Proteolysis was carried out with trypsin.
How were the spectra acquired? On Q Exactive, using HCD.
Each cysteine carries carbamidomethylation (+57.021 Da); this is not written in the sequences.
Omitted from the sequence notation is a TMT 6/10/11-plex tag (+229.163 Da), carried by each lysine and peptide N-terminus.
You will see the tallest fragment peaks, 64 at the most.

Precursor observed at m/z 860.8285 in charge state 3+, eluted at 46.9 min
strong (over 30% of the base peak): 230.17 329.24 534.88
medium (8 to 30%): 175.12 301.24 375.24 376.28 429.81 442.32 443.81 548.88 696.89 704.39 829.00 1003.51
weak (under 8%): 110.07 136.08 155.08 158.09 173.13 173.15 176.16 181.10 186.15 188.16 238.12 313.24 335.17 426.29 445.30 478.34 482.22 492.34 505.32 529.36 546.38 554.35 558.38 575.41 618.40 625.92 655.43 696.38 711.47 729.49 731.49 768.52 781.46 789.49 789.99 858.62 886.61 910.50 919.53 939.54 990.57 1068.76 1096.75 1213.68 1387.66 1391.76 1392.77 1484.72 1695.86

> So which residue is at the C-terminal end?
That is arginine (R).

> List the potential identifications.
VISKPLPGPTEPSDTLDSIR, confident

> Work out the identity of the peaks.
y1 = 175.12 | y3 = 375.24 | y6 = 704.39 | y9 = 1003.51 | y13 = 1387.66 | y14 = 1484.72 | b1 = 329.24 | b2 = 442.32 | b3 = 529.36 | b4 = 886.61 | b4^2 = 443.81 | b5^2 = 492.34 | b6 = 1096.75 | b6^2 = 548.88 | b8^2 = 625.92 | b11^2 = 789.49 | y1-17 = 158.09 | b12-18^2 = 829.00 | a1 = 301.24 | a4 = 858.62 | a6 = 1068.76 | PG internal = 155.08 | SK internal = 445.30 | PGPTE internal = 482.22 | ISK internal = 558.38 | ISKP internal = 655.43 | intact tag = 230.17 | b11^2 13C = 789.99

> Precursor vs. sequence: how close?
Error +2.3 ppm vs. calculated m/z 860.8265.

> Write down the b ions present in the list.
b1, b2, b3, b4, b5, b6, b8 and b11.

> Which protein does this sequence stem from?
Smoothelin (Smtn, Q921U8), residues 261 to 280.

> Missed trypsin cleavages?
Missed sites: 0.